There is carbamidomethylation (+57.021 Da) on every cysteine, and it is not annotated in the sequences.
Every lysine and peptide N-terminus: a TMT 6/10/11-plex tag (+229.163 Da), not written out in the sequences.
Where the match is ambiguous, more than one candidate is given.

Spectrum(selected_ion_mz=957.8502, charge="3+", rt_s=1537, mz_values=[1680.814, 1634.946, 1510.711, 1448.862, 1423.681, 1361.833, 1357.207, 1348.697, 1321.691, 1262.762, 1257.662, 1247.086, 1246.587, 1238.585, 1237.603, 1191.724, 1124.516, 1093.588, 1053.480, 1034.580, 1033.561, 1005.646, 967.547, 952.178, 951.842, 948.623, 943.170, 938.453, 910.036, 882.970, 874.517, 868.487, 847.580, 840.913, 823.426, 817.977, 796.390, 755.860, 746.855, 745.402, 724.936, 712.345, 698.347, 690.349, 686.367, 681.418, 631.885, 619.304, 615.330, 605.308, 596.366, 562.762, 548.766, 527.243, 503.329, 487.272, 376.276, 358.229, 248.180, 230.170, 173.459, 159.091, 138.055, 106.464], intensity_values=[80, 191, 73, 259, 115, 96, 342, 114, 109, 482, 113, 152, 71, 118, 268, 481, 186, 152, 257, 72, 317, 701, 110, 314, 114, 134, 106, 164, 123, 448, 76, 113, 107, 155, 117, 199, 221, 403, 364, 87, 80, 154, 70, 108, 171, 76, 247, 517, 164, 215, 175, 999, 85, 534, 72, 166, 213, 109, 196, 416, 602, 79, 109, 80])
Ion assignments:
* 376.28 = y1
* 847.58 = y3
* 948.62 = y4
* 1005.65 = y5
* 503.33 = y5++
* 1191.72 = y6
* 596.37 = y6++
* 1262.76 = y7
* 631.89 = y7++
* 1361.83 = y8
* 681.42 = y8++
* 1448.86 = y9
* 724.94 = y9++
* 1634.95 = y10
* 817.98 = y10++
* 874.52 = y11++
* 910.04 = y12++
* 967.55 = y13++
* 1093.59 = y15++
* 1257.66 = y18++
* 358.23 = b1
* 487.27 = b2
* 615.33 = b3
* 686.37 = b4
* 823.43 = b5
* 938.45 = b6
* 1053.48 = b7
* 527.24 = b7++
* 1124.52 = b8
* 562.76 = b8++
* 1237.60 = b9
* 619.30 = b9++
* 1423.68 = b10
* 712.35 = b10++
* 1510.71 = b11
* 755.86 = b11++
* 1680.81 = b13
* 840.91 = b13++
* 746.86 = b11-H2O++
* 796.39 = b12-H2O++
* 951.84 = parent-H2O+++
* 952.18 = parent-NH3+++
* 159.09 = imm W
* 230.17 = cleaved tag
Peptide matches: {"QEQAHDDAIWSVAWGTNKK": "99%"}
Modifications: only the fixed ones; Formula: C120[13C]12H202N31[15N]3O37; Theoretical neutral mass: 2870.5284 Da; Precursor error: +0.1 ppm; Backbone bonds with an ion: 17 of 18; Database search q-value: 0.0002; Source protein: Superkiller complex protein 8 (SKIC8, Q9GZS3); Taxon: Homo sapiens

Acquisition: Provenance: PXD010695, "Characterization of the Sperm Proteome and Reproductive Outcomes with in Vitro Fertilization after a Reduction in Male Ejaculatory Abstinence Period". The origin of the sample is Homo sapiens. Conditions of this sample: material: sperm from semen; clinical group: normal. Peptides were produced with trypsin as the protease. Which instrument and fragmentation? Orbitrap Fusion and HCD.